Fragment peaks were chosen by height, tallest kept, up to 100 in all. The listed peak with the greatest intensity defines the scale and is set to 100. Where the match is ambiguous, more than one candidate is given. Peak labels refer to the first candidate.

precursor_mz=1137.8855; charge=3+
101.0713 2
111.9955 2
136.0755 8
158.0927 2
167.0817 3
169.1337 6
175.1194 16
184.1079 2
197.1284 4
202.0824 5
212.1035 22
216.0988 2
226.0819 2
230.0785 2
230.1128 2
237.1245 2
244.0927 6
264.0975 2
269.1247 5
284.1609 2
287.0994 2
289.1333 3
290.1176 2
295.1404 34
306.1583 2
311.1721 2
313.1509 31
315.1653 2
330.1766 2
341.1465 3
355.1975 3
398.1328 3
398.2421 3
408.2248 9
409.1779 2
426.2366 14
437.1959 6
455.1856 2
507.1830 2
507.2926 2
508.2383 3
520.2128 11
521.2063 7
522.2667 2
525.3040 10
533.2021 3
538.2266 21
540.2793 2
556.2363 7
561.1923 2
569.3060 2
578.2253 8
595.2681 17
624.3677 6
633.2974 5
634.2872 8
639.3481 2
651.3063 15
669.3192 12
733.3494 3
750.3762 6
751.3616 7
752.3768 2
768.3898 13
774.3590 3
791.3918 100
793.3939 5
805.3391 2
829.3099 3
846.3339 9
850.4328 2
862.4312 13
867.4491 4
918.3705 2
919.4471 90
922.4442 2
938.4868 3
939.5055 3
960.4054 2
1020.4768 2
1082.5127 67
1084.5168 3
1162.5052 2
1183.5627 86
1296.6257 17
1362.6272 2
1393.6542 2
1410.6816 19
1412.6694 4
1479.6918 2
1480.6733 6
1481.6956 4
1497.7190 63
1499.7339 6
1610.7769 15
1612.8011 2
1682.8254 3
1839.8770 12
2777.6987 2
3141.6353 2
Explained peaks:
mz,ion
175.12,y1 +R
306.16,y2 +M
437.20,y3 +M
508.24,y4 +A
595.27,y5 +S
791.39,y7 +PV
862.43,y8 +A
919.45,y9 +G
1082.51,y10 +Y
1183.56,y11 +T
1296.63,y12 +L
1410.68,y13 +N
1497.72,y14 +S
1610.78,y15 +I
1839.88,y18 +GTA
244.09,b2 +EN
341.15,b3 +P
455.19,b4 +N
556.24,b5 +T
669.32,b6 +I
768.39,b7 +V
867.45,b8 +V
938.49,b9 +A
158.09,y1-NH3
289.13,y2-NH3
774.36,y7-NH3
1393.65,y13-NH3
1479.69,y14-H2O
1480.67,y14-NH3
226.08,b2-H2O
538.23,b5-H2O
651.31,b6-H2O
750.38,b7-H2O
751.36,b7-NH3
850.43,b8-NH3
216.10,a2
313.15,a3
169.13,int. PV-CO
184.11,int. NP-CO
197.13,int. PV
202.08,int. SN
212.10,int. NP
230.08,int. DN
230.11,int. GTA
284.16,int. PVS
287.10,int. GDN
290.12,int. SAM
315.17,int. ISN
355.20,int. APVS
426.24,int. PNTI
525.30,int. PNTIV
624.37,int. PNTIVV
101.07,imm(Q)
136.08,imm(Y)
Top hit: ENPNTIVVAGGDNYQGTAISNLTYGAPVSAMMR [confident]
Modifications: none
Elemental formula: C145H231N41O50S2
Monoisotopic mass: 3410.6235 Da
Precursor mass error: +3.3 ppm
Explained intensity: 80%
Bond coverage: 23 of 32
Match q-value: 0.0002
Measured neutral mass: 3410.635 Da

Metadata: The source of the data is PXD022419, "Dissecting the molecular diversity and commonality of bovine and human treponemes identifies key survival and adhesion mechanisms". Conditions of this sample: organism: Treponema pedis; material: cell pellet. Proteins were proteolysed with trypsin. Mass spectrometer: Q Exactive.